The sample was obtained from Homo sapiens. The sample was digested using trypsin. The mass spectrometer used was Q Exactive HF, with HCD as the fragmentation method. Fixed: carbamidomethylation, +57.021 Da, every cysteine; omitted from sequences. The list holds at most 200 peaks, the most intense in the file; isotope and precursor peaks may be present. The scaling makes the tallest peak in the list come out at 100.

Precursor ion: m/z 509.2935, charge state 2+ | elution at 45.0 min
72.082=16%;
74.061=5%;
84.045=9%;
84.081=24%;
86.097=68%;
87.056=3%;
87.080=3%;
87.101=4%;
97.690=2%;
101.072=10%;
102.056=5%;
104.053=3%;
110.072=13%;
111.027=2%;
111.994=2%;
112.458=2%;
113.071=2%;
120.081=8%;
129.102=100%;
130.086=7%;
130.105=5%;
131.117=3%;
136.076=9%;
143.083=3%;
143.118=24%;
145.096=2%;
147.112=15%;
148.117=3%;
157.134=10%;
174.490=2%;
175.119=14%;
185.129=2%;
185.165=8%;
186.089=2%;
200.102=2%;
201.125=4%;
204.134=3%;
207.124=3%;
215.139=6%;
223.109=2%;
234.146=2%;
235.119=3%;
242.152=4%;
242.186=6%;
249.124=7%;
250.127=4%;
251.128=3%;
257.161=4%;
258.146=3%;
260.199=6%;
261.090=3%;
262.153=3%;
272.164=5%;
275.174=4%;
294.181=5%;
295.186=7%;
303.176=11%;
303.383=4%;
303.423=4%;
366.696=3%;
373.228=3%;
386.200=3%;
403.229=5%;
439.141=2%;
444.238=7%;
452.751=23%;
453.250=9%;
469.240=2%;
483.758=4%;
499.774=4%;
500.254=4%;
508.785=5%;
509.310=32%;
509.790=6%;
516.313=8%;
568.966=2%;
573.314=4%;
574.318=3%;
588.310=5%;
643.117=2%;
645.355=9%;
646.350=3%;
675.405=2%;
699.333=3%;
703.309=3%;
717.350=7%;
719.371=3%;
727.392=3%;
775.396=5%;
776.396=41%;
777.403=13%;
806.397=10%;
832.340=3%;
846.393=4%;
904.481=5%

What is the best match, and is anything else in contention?
IKMELQQK, probability 99%

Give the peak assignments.
Imm-E-H2O = 84.05 | Imm-K-NH3 = 84.08 | Imm-L/I = 86.10 | Imm-L/I isotope = 87.10 | Imm-Q = 101.07 | Imm-E = 102.06 | Imm-M = 104.05 | y1-H2O = 129.10 | y1-NH3 = 130.09 | y1-H2O isotope = 130.11 | y1 = 147.11 | y1 isotope = 148.12 | b2 = 242.19 | y2-H2O = 257.16 | y2-NH3 = 258.15 | y2 = 275.17 | b3 = 373.23 | y3-NH3 = 386.20 | y3 = 403.23 | y7-NH3++ = 444.24 | y7++ = 452.75 | y7++ isotope = 453.25 | y4 = 516.31 | y5 = 645.36 | y6 = 776.40 | y6 isotope = 777.40 | y7 = 904.48

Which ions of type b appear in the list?
b2 and b3.

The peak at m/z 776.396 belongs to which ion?
The annotation at m/z 776.396 is y6, which stands for the last 6 residues (MELQQK), charge 1+.

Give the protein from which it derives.
Rho guanine nucleotide exchange factor 2 (ARHGEF2, Q92974), residues 593 to 600.